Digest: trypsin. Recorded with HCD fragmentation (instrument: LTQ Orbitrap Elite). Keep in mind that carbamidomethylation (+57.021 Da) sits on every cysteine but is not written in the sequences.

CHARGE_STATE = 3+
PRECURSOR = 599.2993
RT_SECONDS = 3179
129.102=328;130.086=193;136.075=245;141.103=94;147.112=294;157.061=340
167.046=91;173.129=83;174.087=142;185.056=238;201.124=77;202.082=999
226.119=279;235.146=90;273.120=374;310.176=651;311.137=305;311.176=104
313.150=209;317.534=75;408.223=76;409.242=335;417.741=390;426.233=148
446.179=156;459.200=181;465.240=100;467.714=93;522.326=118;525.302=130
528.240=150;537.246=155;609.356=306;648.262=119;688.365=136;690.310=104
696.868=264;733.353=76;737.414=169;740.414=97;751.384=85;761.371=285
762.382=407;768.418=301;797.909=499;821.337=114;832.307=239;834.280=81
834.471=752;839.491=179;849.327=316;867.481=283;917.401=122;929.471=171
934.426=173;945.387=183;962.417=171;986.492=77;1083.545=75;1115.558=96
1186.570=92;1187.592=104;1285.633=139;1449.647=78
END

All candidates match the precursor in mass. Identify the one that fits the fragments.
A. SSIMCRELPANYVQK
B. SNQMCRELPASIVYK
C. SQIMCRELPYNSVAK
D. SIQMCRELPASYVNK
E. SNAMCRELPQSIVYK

SNAMCRELPQSIVYK, labeled E.

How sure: 0.99
What each peak is:
129.102  y1-H2O
130.086  y1-NH3
136.075  Y immonium
147.112  y1
173.129  internal SI-CO
174.087  a2
185.056  b2-NH3
201.124  internal SI
202.082  b2
226.119  internal PQ
273.120  b3
310.176  y2
313.150  internal PQS
409.242  y3
417.741  y7++
426.233  internal LPQS
446.179  internal CRE
522.326  y4
525.302  internal PQSIV
609.356  y5
688.365  y11-NH3++
696.868  y11++
737.414  y6
762.382  y12++
797.909  y13++
821.337  a7
832.307  b7-NH3
834.471  y7
849.327  b7
934.426  a8
945.387  b8-NH3
962.417  b8